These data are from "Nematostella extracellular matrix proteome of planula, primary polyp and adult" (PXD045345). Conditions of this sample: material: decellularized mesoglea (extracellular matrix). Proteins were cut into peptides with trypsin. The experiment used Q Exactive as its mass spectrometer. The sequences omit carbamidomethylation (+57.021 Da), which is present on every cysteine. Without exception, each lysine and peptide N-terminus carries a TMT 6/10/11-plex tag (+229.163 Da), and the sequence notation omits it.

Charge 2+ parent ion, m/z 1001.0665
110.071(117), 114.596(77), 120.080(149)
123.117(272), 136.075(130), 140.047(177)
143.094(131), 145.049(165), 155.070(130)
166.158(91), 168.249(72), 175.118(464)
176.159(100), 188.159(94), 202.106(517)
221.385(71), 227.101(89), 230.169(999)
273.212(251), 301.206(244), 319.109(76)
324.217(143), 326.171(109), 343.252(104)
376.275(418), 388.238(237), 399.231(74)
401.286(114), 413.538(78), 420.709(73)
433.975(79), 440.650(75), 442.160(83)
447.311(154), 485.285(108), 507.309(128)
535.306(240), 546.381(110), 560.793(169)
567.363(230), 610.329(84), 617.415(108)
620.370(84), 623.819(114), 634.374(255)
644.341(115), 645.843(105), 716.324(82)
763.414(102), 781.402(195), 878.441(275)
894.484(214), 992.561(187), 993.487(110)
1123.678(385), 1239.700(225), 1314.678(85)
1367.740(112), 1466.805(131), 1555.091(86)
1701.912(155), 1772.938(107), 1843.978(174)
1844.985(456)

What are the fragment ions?
175.118 = y1; 401.286 = y3; 1123.678 = y11; 1367.740 = y13; 1466.805 = y14; 301.206 = b1; 388.238 = b2; 535.306 = b3; 634.374 = b4; 763.414 = b5; 878.441 = b6; 273.212 = a1; 507.309 = a3; 120.080 = imm. F; 230.169 = intact tag

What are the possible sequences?
ASFVEN[Deamidated]GGPGVLIEILR [0.99]

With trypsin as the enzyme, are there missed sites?
Zero missed sites.